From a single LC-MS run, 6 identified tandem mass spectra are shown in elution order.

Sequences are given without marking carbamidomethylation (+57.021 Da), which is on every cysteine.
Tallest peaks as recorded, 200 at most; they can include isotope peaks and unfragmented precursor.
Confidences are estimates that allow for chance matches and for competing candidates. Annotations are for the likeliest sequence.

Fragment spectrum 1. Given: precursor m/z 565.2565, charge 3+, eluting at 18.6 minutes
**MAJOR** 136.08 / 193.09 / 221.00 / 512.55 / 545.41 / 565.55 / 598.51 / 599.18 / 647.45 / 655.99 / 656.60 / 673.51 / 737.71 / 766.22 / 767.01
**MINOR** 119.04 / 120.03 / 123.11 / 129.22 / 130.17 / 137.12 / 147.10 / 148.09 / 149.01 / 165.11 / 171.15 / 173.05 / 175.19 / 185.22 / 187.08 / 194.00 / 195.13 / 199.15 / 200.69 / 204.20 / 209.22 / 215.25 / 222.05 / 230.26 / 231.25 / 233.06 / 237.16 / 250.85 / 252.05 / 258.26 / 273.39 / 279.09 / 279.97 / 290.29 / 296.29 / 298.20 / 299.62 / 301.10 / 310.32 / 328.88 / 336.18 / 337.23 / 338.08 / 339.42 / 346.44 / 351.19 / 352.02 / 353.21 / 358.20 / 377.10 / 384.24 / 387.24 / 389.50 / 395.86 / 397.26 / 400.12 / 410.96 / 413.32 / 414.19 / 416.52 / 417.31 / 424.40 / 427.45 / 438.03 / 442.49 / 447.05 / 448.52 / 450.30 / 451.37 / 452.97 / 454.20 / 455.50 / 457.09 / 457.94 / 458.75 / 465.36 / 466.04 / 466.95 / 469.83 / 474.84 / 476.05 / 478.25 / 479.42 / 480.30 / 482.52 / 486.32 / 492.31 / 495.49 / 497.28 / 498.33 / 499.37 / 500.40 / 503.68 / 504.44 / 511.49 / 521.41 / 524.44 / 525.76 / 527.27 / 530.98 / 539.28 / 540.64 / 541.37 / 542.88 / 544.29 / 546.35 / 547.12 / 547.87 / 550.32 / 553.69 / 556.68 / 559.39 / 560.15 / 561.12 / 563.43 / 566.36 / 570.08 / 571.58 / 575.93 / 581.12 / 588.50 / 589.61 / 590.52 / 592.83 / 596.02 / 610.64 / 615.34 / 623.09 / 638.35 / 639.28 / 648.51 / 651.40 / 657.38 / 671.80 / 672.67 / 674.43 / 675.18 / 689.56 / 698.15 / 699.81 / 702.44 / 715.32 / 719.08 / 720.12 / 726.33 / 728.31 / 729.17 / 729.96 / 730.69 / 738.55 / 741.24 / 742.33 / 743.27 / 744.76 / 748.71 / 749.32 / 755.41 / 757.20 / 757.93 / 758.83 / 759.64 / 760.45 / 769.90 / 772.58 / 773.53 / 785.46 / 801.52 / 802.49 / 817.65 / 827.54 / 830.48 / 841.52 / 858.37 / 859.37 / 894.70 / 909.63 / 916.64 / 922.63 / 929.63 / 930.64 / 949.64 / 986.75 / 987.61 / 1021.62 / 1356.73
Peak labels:
175.19 y1+
545.41 y5+
673.51 y6+
772.58 y7+
455.50 y8++
512.55 y9++
570.08 y10++
598.51 y11++
655.99 y12++
737.71 y13++
766.22 y14++
499.37 b4+
511.49 b9++
729.17 y13-NH3++
757.20 y14-H2O++
136.08 Imm-Y
500.40 b4+ 13C
546.35 y5+ 13C
674.43 y6+ 13C
773.53 y7+ 13C
Interpretation: YGYDGDNHVKPASDR (99%)

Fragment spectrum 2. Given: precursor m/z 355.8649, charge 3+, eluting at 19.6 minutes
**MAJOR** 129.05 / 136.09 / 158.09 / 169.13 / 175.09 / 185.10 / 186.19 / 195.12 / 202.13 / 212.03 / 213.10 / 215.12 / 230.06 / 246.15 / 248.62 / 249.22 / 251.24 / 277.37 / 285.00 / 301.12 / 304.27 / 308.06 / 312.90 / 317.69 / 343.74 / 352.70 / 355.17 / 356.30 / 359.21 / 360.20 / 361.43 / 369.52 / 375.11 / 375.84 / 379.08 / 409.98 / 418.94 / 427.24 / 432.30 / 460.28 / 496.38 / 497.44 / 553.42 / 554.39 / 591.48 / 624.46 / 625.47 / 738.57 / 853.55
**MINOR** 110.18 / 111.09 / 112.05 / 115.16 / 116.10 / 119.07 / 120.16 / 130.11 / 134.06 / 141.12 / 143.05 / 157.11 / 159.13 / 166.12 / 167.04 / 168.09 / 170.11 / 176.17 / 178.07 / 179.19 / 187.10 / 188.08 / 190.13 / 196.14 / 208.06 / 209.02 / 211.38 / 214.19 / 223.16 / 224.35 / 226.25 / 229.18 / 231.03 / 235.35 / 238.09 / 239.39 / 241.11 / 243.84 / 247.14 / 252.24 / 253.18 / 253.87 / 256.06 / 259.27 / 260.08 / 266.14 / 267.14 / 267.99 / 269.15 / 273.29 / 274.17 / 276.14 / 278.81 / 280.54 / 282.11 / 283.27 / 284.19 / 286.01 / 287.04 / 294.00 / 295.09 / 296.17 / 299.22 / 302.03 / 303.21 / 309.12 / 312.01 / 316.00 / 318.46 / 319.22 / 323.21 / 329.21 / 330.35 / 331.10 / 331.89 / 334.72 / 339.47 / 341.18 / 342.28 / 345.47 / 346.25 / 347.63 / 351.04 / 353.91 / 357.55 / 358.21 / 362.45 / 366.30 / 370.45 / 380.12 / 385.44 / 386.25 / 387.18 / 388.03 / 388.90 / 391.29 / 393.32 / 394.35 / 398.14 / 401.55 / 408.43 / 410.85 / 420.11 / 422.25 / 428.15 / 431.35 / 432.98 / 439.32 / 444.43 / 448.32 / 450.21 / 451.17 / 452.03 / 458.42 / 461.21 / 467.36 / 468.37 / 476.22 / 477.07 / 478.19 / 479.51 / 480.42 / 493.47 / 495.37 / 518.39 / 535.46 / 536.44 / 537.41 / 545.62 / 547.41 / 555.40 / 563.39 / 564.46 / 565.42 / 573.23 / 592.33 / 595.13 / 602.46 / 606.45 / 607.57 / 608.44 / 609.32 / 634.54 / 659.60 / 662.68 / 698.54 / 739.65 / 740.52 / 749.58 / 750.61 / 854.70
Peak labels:
175.09 y1+
246.15 y2+
359.21 y3+
496.38 y4+
553.42 y5+
277.37 y5++
624.46 y6+
312.90 y6++
738.57 y7+
853.55 y8+
427.24 y8++
213.10 b2+
158.09 y1-NH3+
195.12 b2-H2O+
185.10 a2+
248.62 y4++ or b5-H2O++
110.18 Imm-H
360.20 y3+ 13C
497.44 y4+ 13C
554.39 y5+ 13C
625.47 y6+ 13C
739.65 y7+ 13C
854.70 y8+ 13C
Interpretation: LVDNAGHLAR (99%)

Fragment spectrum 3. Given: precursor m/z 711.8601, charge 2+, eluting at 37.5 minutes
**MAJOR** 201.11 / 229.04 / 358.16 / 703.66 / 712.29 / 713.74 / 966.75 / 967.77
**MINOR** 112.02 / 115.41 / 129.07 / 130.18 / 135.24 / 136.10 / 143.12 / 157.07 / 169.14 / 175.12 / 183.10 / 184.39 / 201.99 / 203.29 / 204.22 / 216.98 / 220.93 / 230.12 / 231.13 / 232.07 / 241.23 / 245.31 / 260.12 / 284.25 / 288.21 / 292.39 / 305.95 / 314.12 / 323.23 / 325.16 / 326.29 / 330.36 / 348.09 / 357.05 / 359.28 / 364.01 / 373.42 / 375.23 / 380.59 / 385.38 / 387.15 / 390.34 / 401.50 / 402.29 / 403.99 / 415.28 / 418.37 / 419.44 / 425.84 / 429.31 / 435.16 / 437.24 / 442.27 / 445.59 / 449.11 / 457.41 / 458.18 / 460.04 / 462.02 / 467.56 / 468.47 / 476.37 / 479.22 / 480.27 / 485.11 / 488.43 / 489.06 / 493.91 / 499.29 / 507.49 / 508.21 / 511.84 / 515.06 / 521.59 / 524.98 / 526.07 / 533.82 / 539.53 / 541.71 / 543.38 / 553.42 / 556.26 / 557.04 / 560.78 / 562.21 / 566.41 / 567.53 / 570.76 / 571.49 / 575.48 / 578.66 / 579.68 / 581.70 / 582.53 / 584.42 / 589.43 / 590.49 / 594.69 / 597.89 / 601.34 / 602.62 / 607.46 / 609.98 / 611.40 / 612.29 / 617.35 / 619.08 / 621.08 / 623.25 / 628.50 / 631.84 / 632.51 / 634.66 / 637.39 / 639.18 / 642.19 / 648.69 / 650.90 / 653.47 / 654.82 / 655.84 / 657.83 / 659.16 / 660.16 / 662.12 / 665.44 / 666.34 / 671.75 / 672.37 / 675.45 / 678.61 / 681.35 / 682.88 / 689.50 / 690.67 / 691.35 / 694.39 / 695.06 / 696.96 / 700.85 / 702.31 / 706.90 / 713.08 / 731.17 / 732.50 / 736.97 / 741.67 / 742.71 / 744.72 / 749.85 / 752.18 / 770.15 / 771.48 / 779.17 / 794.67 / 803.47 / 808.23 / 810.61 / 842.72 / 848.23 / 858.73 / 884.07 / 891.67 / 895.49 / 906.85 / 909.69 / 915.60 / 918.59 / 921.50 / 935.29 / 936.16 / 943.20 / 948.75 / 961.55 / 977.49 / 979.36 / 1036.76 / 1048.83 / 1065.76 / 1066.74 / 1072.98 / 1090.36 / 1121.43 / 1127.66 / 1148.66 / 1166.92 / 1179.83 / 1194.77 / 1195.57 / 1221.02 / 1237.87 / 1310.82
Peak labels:
204.22 y2+
445.59 y4+
689.50 y6+
909.69 y8+
966.75 y9+
1065.76 y10+
1194.77 y11+
597.89 y11++
229.04 b2+
358.16 b3+
457.41 b4+
571.49 b6+
891.67 y8-H2O+
553.42 b6-H2O+
201.11 a2+
330.36 a3+
429.31 a4+
136.10 Imm-Y
359.28 b3+ 13C
1195.57 y11+ 13C
Interpretation: LDEVGGYEDLKGK (99%)
From protein: Transaldolase (tal, A0AAX3WE21)
Residues: 216-228

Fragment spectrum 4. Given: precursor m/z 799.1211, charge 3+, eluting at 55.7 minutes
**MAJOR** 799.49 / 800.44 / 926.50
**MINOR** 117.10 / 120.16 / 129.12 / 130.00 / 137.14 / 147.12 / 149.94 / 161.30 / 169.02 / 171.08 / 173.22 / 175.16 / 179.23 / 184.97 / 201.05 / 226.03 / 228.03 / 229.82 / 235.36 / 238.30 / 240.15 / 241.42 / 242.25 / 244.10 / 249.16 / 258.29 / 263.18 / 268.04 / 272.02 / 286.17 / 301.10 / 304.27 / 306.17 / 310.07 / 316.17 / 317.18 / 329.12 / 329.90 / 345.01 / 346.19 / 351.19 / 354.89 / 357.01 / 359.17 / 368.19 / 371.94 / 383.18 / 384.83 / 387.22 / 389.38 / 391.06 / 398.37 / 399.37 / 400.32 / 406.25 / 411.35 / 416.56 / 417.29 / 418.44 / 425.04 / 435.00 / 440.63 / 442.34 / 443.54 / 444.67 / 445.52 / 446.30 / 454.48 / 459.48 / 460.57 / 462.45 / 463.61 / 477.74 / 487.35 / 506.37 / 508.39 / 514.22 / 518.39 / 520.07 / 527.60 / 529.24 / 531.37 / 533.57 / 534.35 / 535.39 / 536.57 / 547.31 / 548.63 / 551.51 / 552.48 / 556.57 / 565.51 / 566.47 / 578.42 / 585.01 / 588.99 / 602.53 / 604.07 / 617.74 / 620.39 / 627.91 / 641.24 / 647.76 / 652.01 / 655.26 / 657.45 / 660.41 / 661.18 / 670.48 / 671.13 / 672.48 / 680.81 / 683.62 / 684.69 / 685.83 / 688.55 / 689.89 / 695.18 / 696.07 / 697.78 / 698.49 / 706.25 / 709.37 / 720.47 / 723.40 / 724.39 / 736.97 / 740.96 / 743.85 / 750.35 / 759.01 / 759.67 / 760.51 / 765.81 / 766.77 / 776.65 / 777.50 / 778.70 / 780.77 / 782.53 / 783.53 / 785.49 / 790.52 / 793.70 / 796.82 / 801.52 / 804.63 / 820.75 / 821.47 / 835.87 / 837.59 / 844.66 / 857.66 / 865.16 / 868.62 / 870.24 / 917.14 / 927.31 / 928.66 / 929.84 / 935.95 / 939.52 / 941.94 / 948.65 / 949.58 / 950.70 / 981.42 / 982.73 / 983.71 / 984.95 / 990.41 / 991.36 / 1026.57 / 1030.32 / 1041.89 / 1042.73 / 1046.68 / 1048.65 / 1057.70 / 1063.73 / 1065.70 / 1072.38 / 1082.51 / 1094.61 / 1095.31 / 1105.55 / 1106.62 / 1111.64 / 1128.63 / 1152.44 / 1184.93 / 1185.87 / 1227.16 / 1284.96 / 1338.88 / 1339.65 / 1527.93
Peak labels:
175.16 y1+
487.35 y4+
683.62 y6+
435.00 y8++
556.57 y10++
1339.65 y12+
670.48 y12++
776.65 y14++
926.50 y17++
990.41 y18++
1046.68 y19++
304.27 b3+
417.29 b4+
844.66 b8+
529.24 b10++
1527.93 b14+
917.14 y17-H2O++
389.38 a4+
418.44 b4+ 13C
684.69 y6+ 13C
Interpretation: TSDLKPAMLVLDQDGKPVKLAR (99%)
From protein: DNA-directed RNA polymerase subunit beta' (rpoC, A9W8N9)
Residues: 1074-1095

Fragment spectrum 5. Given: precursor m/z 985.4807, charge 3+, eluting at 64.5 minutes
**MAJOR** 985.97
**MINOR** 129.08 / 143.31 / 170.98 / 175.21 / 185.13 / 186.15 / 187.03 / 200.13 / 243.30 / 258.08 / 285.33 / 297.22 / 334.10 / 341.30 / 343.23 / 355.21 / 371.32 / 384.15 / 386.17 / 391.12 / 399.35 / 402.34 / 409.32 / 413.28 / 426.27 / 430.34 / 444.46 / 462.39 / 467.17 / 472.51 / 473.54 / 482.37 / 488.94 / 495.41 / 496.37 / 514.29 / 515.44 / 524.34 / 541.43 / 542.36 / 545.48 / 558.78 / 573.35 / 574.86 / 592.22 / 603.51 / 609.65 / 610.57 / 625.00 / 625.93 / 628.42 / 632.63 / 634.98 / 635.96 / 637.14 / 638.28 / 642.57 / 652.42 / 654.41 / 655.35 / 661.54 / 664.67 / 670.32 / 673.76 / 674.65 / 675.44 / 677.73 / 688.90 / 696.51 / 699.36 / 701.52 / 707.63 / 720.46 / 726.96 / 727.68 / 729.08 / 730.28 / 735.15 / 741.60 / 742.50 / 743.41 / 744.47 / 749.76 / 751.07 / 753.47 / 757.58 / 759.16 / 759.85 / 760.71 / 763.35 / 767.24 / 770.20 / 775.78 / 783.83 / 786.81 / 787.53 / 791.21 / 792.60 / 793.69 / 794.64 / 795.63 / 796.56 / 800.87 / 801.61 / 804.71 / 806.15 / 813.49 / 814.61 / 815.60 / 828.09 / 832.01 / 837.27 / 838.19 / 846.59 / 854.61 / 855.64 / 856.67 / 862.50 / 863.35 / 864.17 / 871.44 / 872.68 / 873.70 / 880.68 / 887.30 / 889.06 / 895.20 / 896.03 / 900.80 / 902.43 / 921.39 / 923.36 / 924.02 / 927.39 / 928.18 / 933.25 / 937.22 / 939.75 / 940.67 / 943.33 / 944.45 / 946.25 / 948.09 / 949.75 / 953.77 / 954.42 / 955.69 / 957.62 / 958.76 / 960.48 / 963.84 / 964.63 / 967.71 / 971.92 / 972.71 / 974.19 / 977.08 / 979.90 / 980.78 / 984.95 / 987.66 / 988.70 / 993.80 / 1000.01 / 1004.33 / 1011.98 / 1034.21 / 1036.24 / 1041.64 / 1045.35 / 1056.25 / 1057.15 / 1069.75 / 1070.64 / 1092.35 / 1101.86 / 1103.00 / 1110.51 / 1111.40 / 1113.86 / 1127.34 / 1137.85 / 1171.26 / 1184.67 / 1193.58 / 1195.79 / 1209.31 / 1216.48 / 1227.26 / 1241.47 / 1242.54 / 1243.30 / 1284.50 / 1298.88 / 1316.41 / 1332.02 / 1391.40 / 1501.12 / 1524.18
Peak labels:
175.21 y1+
472.51 y4+
987.66 y18++
1036.24 y19++
786.81 y21+++
862.50 y23+++
753.47 b7+
1110.51 b10+
1242.54 b23++
341.30 y3-H2O+
979.90 precursor-H2O+++
473.54 y4+ 13C
Interpretation: ASPDPERMPEGAQFIARPCAGEDILAR (90%)
From protein: Response regulator (BK022_14605, A0A1S1P836)
Residues: 98-124

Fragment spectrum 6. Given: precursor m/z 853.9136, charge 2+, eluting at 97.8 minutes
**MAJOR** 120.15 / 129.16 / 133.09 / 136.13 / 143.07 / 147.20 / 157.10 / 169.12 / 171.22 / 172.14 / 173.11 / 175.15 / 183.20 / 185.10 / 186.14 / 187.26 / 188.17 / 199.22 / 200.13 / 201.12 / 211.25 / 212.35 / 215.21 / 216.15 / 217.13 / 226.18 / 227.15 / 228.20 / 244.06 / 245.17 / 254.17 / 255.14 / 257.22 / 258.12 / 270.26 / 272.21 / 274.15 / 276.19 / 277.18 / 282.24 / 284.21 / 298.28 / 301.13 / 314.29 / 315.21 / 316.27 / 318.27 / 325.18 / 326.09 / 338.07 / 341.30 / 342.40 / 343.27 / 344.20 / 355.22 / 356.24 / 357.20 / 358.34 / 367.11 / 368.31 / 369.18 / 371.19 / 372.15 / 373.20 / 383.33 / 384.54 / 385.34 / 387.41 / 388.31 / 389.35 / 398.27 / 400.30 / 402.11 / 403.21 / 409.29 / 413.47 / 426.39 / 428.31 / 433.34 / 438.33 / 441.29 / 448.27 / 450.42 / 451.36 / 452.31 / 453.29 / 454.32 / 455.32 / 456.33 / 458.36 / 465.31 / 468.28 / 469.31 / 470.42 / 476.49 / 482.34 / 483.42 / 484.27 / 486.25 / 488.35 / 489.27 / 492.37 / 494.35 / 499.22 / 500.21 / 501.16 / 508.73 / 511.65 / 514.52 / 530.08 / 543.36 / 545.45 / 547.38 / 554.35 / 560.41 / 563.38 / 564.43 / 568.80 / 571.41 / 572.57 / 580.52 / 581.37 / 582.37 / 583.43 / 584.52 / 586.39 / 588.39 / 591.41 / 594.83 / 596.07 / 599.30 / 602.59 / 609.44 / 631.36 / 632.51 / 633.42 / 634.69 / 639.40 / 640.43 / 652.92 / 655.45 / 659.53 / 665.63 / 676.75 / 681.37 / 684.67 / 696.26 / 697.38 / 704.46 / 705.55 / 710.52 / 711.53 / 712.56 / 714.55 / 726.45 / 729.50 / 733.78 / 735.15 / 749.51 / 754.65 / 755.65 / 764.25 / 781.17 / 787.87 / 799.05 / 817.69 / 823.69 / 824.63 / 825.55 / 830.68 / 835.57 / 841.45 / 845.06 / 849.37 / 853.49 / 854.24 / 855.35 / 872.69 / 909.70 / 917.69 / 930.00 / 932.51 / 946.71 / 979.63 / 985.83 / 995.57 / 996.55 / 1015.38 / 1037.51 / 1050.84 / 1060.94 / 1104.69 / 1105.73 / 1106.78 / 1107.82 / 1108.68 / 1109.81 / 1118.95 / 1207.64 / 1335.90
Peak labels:
175.15 y1+
276.19 y2+
389.35 y3+
591.41 y5+
704.46 y6+
835.57 y7+
995.57 y8+
1108.68 y9+
1207.64 y10+
244.06 b2+
301.13 b3+
372.15 b4+
500.21 b5+
599.30 b6+
157.10 y1-H2O+
226.18 b2-H2O+
845.06 precursor-H2O++
705.55 y6+ 13C
996.55 y8+ 13C
1109.81 y9+ 13C
Interpretation: DQGAQVLCMIDSITR (99%)
From protein: Flagellum-specific ATP synthase (fliI, A0A1S1P2G8)
Residues: 258-272

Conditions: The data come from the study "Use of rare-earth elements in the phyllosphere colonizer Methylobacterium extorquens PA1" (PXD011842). Species sampled: Methylorubrum extorquens PA1. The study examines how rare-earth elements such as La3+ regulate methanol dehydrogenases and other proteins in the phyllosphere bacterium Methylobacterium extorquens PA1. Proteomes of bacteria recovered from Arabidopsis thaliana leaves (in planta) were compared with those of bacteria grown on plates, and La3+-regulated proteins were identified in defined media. Experimental condition: strain: PA1; material: bacterial cells. The digest was prepared with trypsin. MS/MS on Orbitrap Fusion, fragmentation by HCD. Low-resolution MS/MS; allow 0.5 m/z on fragment masses.